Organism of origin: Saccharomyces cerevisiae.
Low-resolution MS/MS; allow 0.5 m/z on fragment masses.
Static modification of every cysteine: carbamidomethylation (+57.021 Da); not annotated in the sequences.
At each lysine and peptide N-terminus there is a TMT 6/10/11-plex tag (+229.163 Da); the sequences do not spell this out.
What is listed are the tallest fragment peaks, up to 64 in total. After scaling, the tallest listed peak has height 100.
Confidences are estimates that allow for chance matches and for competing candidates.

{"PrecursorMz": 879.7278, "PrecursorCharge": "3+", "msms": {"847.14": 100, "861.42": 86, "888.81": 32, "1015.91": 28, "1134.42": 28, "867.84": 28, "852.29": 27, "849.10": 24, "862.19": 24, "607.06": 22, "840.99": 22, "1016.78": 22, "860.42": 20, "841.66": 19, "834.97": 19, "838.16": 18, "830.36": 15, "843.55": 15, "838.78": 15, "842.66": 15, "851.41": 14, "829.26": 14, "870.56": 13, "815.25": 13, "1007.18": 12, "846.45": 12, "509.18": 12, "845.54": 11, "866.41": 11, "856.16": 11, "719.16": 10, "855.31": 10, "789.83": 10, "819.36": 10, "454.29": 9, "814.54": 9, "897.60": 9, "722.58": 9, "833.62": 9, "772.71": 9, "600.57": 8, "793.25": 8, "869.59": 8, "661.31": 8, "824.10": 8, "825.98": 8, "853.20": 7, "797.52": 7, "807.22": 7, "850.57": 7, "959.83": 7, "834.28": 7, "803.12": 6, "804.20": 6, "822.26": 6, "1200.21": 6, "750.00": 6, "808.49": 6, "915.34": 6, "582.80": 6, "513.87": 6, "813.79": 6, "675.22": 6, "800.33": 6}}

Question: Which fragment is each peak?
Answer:
precursor-H3PO4^3: 847.14
b18^2: 1015.91
b21-H3PO4^2: 1134.42
y5: 607.06
y16^2: 840.99
b14^2: 815.25
b18-H2O^2: 1007.18
y5-H3PO4: 509.18
b5: 719.16
y13-H3PO4^2: 661.31
y15^2: 797.52

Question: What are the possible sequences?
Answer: SDESAHTSSSPEANNSSLPAS[Phospho]PR
Probability correct: 95%
Competing matches: none

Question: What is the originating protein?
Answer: Vacuole transporter chaperone complex subunit 5 (VTC5, P38966), residues 218 to 240.

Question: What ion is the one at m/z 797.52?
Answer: At m/z 797.52 the ion is y15^2, which denotes the last 15 residues (SSPEANNSSLPASPR), charge 2+.